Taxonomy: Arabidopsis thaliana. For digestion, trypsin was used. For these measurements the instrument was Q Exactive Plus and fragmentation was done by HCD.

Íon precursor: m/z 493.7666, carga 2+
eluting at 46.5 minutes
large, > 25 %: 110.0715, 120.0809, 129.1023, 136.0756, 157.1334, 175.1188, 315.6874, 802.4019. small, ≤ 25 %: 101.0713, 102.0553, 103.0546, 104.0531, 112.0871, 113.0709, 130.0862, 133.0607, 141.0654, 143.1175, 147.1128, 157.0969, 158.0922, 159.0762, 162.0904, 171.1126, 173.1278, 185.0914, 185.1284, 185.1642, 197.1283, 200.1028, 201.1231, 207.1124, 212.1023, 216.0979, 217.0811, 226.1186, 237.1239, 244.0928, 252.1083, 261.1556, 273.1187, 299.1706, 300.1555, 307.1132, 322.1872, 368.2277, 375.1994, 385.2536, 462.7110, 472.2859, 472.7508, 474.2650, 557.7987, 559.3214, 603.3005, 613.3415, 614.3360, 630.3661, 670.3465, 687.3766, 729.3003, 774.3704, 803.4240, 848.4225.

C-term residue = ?
Arginine, symbol R.

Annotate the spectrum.
y1	175.1188
y3	385.2536
y4	472.2859
y5	559.3214
y6	687.3766
y7	802.4019
b2	185.1284
b3	300.1555
y1-NH3	158.0922
y3-NH3	368.2277
y6-NH3	670.3465
a2	157.1334
Q immonium	101.0713
R-NH3 immonium	112.0871

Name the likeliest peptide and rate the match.
ALDQSSPLR
ID confidence: 99%